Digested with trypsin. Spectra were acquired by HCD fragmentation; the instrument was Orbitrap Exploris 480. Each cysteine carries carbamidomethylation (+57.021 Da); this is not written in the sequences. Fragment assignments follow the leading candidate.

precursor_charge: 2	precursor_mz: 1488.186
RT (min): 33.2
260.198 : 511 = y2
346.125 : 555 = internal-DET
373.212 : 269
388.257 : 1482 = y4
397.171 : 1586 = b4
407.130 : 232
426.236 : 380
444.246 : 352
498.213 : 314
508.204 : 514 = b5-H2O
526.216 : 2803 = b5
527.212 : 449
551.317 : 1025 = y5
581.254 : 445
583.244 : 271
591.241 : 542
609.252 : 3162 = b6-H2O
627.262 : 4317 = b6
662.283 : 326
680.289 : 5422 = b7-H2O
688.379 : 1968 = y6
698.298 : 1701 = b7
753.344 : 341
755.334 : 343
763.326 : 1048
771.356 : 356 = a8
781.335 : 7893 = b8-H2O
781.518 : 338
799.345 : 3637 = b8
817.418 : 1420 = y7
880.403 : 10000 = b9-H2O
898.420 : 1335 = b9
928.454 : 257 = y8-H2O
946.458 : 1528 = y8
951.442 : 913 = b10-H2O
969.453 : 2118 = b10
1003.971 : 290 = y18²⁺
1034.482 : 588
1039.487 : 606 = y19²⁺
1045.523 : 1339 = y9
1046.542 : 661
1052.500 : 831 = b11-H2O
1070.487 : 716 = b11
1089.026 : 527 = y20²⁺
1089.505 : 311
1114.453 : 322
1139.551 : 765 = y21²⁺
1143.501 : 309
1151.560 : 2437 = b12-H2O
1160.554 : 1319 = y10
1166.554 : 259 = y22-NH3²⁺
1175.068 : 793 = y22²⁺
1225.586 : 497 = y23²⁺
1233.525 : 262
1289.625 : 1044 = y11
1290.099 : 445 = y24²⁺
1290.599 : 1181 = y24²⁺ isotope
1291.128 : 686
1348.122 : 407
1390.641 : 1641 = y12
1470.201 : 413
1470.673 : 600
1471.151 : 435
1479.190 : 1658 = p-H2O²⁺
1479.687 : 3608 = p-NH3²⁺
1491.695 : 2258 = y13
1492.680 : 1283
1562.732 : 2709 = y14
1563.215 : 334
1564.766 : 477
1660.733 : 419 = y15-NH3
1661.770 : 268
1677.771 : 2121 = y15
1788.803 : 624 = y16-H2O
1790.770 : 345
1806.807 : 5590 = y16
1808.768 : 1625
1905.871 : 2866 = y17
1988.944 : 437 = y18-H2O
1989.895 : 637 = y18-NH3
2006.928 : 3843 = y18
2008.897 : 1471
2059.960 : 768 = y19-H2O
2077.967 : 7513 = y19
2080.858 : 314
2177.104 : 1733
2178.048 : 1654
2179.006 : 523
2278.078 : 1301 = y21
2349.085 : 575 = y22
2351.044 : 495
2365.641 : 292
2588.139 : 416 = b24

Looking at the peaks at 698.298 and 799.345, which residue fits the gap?
Measured gap 101.047 versus residue mass 101.048: a match to threonine (T).

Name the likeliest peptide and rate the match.
[Gln->pyro-Glu]-QGLDETATVATVEDATTEDVEEHYGALK 0.99

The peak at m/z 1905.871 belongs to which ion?
m/z 1905.871: y17, the last 17 residues (VEDATTEDVEEHYGALK), charge 1+.

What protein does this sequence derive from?
NAD dependent epimerase/dehydratase family (MXAN_0533, Q1DEX1), residues 158 to 185 (shared; other genes: 1).

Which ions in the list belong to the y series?
y2, y4, y5, y6, y7, y8, y9, y10, y11, y12, y13, y14, y15, y16, y17, y18, y19, y20, y21, y22, y23 and y24.